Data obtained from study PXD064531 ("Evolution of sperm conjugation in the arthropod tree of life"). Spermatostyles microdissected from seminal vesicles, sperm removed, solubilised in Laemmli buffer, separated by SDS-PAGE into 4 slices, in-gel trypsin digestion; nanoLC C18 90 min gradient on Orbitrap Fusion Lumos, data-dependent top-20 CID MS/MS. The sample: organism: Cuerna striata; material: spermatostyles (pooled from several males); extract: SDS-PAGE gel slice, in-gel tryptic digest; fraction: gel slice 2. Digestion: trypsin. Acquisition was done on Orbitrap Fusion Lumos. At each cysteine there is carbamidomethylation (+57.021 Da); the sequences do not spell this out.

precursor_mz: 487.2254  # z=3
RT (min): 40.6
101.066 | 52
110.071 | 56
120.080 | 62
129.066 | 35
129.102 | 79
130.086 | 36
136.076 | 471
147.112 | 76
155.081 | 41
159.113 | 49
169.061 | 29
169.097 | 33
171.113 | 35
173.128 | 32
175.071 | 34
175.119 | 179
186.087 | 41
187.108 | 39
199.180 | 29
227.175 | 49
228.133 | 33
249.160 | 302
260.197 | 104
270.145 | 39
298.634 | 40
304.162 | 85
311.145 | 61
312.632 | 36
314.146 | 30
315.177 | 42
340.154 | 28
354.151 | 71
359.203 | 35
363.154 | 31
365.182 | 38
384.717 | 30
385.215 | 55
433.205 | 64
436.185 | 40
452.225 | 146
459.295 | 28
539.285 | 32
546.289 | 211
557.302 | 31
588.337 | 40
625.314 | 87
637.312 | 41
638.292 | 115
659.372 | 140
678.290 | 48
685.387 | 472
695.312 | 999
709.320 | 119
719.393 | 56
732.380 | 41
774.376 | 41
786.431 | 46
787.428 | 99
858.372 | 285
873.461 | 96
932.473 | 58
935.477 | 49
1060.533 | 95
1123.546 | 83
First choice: AGAPGTACHTVMMR
Conf.: fairly confident
Alternative assignments: none
Modifications: only the fixed ones
Formula: C58H98N20O18S3
Error: +0.9 ppm
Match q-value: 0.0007
From protein: Aminopeptidase (g.39303, A0A1B6FHQ9)
Position in protein: 600-613
What each peak is: y1 +R at 175.119; y5 at 637.312; y6 +H at 774.376; b2 +AG at 129.066; immonium H at 110.071
Probable co-eluting peptide: ANQILEER, charge 2, m/z 486.76; its peaks: b2 at 186.087; y2 at 304.162; b3 at 314.146; y3 at 433.205; y4 at 546.289; y5 at 659.372; y6 at 787.428